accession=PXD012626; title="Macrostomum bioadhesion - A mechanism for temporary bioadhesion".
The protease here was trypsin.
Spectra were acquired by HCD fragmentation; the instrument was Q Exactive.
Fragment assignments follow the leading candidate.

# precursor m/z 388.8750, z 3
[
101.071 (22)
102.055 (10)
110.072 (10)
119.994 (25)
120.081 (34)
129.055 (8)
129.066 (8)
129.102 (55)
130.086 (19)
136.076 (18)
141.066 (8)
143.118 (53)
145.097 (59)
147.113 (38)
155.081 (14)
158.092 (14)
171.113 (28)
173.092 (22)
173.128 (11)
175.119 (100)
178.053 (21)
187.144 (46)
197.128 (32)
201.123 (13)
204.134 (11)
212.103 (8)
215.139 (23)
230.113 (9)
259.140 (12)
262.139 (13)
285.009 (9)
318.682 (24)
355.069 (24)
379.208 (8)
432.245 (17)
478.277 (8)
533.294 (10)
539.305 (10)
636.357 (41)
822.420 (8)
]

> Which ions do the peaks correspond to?
imm(H) (110.072), a2 (145.097), b2-H2O (155.081), y1-NH3 (158.092), b2 (173.092), y1 (175.119), b3-H2O (212.103), b3 (230.113), y5++ (318.682), y4 (539.305), y5 (636.357), y7 (822.420)

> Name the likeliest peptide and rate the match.
- TAGLADPNLHR (0.99)

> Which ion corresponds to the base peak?
The m/z 175.119 peak is y1, meaning the last residue (R), charge 1+.

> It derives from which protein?
Bleomycin hydrolase (A0A1I8G844), residues 369 to 379; the same sequence is also encoded elsewhere (other genes: 5).

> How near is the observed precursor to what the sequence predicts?
Error -1.3 ppm vs. calculated m/z 388.8755.

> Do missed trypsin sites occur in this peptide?
Missed cleavages: none.